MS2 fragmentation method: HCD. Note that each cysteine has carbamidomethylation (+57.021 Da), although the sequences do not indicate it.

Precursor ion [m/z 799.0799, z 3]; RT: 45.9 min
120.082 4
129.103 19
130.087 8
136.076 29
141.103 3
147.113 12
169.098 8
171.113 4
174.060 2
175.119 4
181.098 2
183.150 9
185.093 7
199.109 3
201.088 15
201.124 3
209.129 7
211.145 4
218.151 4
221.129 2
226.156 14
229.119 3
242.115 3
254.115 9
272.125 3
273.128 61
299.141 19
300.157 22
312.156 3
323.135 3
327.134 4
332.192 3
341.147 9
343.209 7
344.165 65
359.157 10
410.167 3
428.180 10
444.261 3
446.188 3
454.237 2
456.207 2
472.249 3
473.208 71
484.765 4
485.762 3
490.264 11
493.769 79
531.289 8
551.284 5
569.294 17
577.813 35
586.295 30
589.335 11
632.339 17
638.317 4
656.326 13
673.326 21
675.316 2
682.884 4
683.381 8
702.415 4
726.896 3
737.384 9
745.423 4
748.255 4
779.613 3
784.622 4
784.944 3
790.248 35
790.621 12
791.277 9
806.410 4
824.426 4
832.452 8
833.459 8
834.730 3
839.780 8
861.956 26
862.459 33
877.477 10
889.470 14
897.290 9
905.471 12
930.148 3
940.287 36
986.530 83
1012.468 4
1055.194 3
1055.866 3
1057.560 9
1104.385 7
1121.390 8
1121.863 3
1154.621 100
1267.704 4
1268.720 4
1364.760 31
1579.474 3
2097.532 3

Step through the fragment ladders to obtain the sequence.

Since the precursor at m/z 799.0799 has charge 3+, its neutral mass is 2394.218 Da.

y-ion series, C-terminus onward, starting at 19.018 (water plus a proton):
y1 175.119: +156.101 = R
y3 343.209: +168.090 = a gap that fits A + P (order open)
y4 444.261: +101.052 = T
y5 531.289: +87.028 = S
y6 632.339: +101.050 = T
y7 745.423: +113.084 = L/I
y8 832.452: +87.029 = S
y9 889.470: +57.018 = G
y10 986.530: +97.060 = P
y11 1057.560: +71.030 = A
y12 1154.621: +97.061 = P
y13 1267.704: +113.083 = L/I
y14 1364.760: +97.056 = P
Intact peptide (MH+) less the final y ion: 1030.47 = residues left unassigned

In the b series, reading runs from the N-terminus and begins at a proton (1.007):
b1 174.060: +173.053 = M with the terminal +42.01
b2 273.128: +99.068 = V
b3 344.165: +71.037 = A
b4 473.208: +129.043 = E
b5 586.295: +113.087 = L/I
b6 673.326: +87.031 = S

From b 673.326, y 1364.760 and the neutral mass: 358.15 = residues left unassigned

Sequence with mass gaps: (+42.01)-MVAELS(358.15 Da)PLPAPGSLTST(168.090 Da)R. Each L may be isoleucine.

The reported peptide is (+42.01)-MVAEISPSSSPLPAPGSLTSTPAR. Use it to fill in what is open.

The gap of 358.15 is PSSS, calculated 358.149.
The gap of 168.090 is PA, calculated 168.090.
Calculated mass 2394.210 Da; observed 2394.218 Da.

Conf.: 99%
Peak assignments:
| m/z | ion |
|---|---|
| 175.119 | y1 |
| 343.209 | y3 |
| 444.261 | y4 |
| 531.289 | y5 |
| 632.339 | y6 |
| 745.423 | y7 |
| 832.452 | y8 |
| 889.470 | y9 |
| 986.530 | y10 |
| 493.769 | y10^2 |
| 1057.560 | y11 |
| 1154.621 | y12 |
| 577.813 | y12^2 |
| 1267.704 | y13 |
| 1364.760 | y14 |
| 682.884 | y14^2 |
| 861.956 | y18^2 |
| 905.471 | y19^2 |
| 174.060 | b1 |
| 273.128 | b2 |
| 344.165 | b3 |
| 473.208 | b4 |
| 586.295 | b5 |
| 673.326 | b6 |
| 484.765 | y10-18^2 |
| 569.294 | y12-17^2 |
| 141.103 | int. PA-28 |
| 169.098 | int. PA |
| 171.113 | int. VA |
| 181.098 | int. TP-18 |
| 183.150 | int. PL-28 |
| 185.093 | int. SP |
| 199.109 | int. TP |
| 201.088 | int. AE |
| 201.124 | int. IS |
| 211.145 | int. PL |
| 242.115 | int. PGS |
| 254.115 | int. SPS-18 |
| 272.125 | int. SPS |
| 300.157 | int. VAE |
| 359.157 | int. SPSS |
| 456.207 | int. PSSSP |
| 862.459 | y18^2+i |